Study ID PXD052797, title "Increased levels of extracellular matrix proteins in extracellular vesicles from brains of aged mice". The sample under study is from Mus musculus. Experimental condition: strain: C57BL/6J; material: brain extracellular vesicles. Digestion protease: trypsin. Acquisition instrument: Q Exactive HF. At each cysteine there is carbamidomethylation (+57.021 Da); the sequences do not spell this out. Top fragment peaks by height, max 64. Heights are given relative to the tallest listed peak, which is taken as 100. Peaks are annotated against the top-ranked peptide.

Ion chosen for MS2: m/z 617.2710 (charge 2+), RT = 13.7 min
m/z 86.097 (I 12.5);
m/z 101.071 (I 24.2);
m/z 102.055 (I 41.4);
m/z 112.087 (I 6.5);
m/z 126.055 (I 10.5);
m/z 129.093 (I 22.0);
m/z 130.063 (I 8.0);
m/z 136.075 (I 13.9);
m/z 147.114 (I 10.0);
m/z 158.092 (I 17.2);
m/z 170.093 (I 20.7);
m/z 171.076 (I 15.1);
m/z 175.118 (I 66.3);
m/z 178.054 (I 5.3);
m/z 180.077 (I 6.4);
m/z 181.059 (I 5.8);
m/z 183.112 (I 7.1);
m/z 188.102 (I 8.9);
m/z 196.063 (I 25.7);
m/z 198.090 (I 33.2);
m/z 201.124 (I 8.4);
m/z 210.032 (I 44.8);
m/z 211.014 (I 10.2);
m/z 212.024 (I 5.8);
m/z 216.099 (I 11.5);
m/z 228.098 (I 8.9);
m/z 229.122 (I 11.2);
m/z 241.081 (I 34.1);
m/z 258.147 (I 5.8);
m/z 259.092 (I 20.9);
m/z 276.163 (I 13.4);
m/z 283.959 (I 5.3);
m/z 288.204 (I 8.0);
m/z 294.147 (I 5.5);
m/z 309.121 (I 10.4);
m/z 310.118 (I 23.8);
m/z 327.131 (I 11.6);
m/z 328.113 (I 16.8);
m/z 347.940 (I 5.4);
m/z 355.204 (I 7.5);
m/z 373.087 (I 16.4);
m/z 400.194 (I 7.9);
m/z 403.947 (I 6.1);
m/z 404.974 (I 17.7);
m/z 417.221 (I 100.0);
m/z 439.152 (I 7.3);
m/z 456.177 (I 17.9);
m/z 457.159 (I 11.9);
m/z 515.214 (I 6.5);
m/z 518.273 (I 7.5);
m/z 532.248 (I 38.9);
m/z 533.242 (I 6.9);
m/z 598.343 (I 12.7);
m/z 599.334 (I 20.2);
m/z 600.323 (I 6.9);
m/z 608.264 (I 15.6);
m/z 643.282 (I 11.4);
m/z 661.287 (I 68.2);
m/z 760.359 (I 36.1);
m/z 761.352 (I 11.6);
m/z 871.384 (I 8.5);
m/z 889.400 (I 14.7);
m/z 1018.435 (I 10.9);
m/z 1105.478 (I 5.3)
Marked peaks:
* 175.12 = y1
* 417.22 = y5
* 532.25 = y6
* 661.29 = y7
* 760.36 = y8
* 889.40 = y9
* 1018.44 = y10
* 1105.48 = y11
* 216.10 = b2
* 158.09 = y1-NH3
* 400.19 = y5-NH3
* 515.21 = y6-NH3
* 643.28 = y7-H2O
* 871.38 = y9-H2O
* 198.09 = b2-H2O
* 327.13 = b3-H2O
* 328.11 = b3-NH3
* 456.18 = b4-H2O
* 457.16 = b4-NH3
* 101.07 = a1
* 188.10 = a2
* 608.26 = parent-H2O(2+)
* 241.08 = internal EE-H2O
* 259.09 = internal EE
* 102.06 = imm E
* 112.09 = imm R-NH3
Best hit: QSEEVEDGGGAR (very high)
Modified residues: none
Elemental formula: C47H76N16O23
Theoretical neutral mass: 1232.5269 Da
Precursor mass error: +0.4 ppm
Explained intensity: 59%
Source protein: Long-chain-fatty-acid--CoA ligase 6 (Acsl6, Q91WC3)
Protein positions: 60-71
Species: Mus musculus
Residues the ladder does not order: G8-A11